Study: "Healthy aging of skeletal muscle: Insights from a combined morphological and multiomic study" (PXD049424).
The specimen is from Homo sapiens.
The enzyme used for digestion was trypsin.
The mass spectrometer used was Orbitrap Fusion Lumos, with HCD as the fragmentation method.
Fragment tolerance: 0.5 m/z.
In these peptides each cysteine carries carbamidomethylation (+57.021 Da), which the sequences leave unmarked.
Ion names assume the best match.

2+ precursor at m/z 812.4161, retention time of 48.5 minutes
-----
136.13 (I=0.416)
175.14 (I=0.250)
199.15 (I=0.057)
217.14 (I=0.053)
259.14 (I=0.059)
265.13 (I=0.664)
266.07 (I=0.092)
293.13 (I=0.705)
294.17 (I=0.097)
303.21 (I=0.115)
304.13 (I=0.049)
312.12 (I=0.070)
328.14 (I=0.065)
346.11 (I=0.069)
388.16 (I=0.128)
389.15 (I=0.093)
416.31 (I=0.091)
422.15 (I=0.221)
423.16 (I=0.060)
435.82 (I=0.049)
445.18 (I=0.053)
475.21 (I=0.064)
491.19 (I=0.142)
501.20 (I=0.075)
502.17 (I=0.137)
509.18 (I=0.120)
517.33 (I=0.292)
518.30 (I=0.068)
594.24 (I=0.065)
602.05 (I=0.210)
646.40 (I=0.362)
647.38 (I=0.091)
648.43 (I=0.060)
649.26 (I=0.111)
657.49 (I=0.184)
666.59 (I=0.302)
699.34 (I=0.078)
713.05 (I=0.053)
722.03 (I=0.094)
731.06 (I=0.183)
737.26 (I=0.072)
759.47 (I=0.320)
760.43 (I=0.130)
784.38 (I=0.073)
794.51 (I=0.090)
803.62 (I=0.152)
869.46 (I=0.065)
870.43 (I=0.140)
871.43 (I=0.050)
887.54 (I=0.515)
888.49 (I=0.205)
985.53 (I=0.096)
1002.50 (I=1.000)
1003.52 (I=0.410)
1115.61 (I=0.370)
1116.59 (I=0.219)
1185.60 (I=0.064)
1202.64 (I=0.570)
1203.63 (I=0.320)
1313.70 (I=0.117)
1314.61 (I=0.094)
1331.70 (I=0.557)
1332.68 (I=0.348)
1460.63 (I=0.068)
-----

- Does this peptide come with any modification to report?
  No.

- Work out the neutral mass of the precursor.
  The expression (m/z − 1.00728) × 2 evaluates to 1622.818 Da.

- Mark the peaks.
  175.14  y1+ +R
303.21  y2+ +K
416.31  y3+ +L
517.33  y4+ +T
646.40  y5+ +E
759.47  y6+ +L
887.54  y7+ +Q
1002.50  y8+ +D
1115.61  y9+ +L
1202.64  y10+ +S
602.05  y10++
1331.70  y11+ +E
666.59  y11++
1460.63  y12+ +E
731.06  y12++
293.13  b2+ +YE
422.15  b3+ +E
509.18  b4+ +S
737.26  b6+ +LD
869.46  y7-H2O+
870.43  y7-NH3+
985.53  y8-NH3+
1185.60  y10-NH3+
1313.70  y11-H2O+
657.49  y11-H2O++
722.03  y12-H2O++
491.19  b4-H2O+
265.13  a2+
594.24  a5+
803.62  precursor-H2O++
423.16  b3+ M+1
518.30  y4+ M+1
647.38  y5+ M+1
760.43  y6+ M+1
871.43  y7-NH3+ M+1
888.49  y7+ M+1
1003.52  y8+ M+1
1116.59  y9+ M+1
1203.63  y10+ M+1
1314.61  y11-H2O+ M+1
1332.68  y11+ M+1

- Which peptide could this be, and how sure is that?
  YEESLDQLETLKR (high, 99%)

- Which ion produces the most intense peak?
  That peak, m/z 1002.50, is y8+: the last 8 residues (DQLETLKR), charge 1+.

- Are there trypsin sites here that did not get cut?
  Yes, 1: after K12.